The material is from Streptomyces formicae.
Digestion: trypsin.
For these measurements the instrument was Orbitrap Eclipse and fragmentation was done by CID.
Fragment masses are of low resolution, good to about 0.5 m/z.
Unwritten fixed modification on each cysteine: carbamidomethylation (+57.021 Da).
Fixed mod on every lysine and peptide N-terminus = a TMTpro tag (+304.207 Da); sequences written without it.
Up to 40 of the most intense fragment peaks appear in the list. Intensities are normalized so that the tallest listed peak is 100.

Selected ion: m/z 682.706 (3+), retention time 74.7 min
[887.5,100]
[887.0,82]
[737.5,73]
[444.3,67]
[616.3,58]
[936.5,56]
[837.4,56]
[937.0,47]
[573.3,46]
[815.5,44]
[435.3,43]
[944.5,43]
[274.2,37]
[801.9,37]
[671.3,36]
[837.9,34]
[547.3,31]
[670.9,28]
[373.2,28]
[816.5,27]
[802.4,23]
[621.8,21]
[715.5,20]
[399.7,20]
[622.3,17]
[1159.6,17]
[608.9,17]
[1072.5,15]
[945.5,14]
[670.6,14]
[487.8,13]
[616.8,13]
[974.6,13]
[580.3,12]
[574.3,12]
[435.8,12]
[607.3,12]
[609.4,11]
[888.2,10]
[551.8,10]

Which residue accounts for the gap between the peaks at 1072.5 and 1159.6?
Gap 87.1: serine (S), residue mass 87.0.

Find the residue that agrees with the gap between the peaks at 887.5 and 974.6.
Difference 87.1, in line with serine (S) (residue mass 87.0).

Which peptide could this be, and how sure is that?
* ELPATASQEEIEAVVR [99%]

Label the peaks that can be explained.
274.2	y2
373.2	y3
444.3	y4
487.8	b7(2+)
547.3	b2
551.8	b8(2+)
573.3	y5
574.3	y5 M+1
580.3	y10(2+)
715.5	b4
737.5	b11(2+)
801.9	b12(2+)
815.5	y7
837.4	b13(2+)
887.0	b14(2+)
887.5	b6
936.5	b15(2+)
944.5	y8
945.5	y8 M+1
974.6	b7
1072.5	y9
1159.6	y10

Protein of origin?
Bifunctional protein FolD (folD, A0A291QER5), residues 68 to 83.

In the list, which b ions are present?
b2, b4, b6, b7, b8, b11, b12, b13, b14 and b15.